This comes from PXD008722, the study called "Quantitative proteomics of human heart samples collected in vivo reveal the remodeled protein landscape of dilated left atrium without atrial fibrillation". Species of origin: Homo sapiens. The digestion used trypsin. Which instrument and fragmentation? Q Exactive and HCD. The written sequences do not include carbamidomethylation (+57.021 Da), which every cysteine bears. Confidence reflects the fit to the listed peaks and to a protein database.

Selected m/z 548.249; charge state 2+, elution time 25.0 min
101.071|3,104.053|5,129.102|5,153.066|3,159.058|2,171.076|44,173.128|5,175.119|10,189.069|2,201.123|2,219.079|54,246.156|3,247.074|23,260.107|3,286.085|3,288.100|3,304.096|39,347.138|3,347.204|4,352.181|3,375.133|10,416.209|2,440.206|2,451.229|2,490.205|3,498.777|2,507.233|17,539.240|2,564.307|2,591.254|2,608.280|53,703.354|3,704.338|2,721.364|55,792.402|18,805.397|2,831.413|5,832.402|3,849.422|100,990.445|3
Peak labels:
- 849.42: y(8)
- 721.36: y(6)
- 219.08: a(2)
- 608.28: y(5)
- 304.10: b(3)
- 247.07: b(2)
- 792.40: y(7)
- 507.23: y(4)
- 375.13: b(4)
- 175.12: y(1)
- 831.41: y(8)-H2O
- 104.05: Imm-M
- 347.20: y(3)
- 832.40: y(8)-NH3
- 352.18: y(6)-H2O++
- 703.35: y(6)-H2O
- 347.14: a(4)
- 286.09: b(3)-H2O
- 246.16: y(2)
- 490.21: y(4)-NH3
- 260.11: int MGA
- 416.21: y(8)-H2O++
- 539.24: parent-H2O++
- 189.07: int MG
- 704.34: y(6)-NH3
- 591.25: y(5)-NH3
What it could be:
- DMGALTCTAR 0.99
Mods: only the fixed ones | Molecular formula: C42H74N14O16S2 | Calculated mass: 1094.4849 Da | Bonds covered: 8 of 9 | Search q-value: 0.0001 | Protein match: Striated muscle preferentially expressed protein kinase (SPEG, Q15772) | Residues: 1458-1467 | Species: Homo sapiens | Residues whose order the peaks leave open: D1-M2